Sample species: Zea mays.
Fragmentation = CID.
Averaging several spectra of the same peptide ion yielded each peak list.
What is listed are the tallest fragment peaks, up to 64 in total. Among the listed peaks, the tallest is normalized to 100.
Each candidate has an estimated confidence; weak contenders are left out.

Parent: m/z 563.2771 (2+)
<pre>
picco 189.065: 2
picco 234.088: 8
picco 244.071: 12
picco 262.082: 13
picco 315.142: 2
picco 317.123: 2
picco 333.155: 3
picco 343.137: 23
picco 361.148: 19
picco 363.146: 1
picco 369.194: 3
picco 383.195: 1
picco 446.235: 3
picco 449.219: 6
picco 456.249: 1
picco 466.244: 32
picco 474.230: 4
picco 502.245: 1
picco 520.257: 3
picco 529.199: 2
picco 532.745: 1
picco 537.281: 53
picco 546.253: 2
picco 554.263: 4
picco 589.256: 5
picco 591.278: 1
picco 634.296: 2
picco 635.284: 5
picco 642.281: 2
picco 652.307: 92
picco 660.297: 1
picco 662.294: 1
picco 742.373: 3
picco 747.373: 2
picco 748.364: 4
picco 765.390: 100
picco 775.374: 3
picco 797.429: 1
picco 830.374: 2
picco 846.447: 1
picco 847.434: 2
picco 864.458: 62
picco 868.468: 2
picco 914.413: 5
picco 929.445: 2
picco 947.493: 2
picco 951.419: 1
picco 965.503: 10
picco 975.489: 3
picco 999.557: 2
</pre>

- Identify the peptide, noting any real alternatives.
  C[Carbamidomethyl]TVIDAPGHR
Estimated confidence: very strong, 99%
Alternatives: none found

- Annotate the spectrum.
  a2: 234.09
b2-18: 244.07
b2: 262.08
a3: 333.16
b3-18: 343.14
b3: 361.15
y3: 369.19
y7^2+: 383.20
a4: 446.24
y4-17: 449.22
y4: 466.24
b4: 474.23
y5-17: 520.26
y5: 537.28
precursor-18^2+: 554.26
b5: 589.26
y6-18: 634.30
y6-17: 635.28
b6-18: 642.28
y6: 652.31
b6: 660.30
y7-18: 747.37
y7-17: 748.36
y7: 765.39
y8-18: 846.45
y8-17: 847.43
y8: 864.46
y9-18: 947.49
b9: 951.42
y9: 965.50

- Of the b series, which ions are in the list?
  b2, b3, b4, b5, b6 and b9.

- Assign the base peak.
  For m/z 765.390, the assignment is y7: the last 7 residues (IDAPGHR), charge 1+.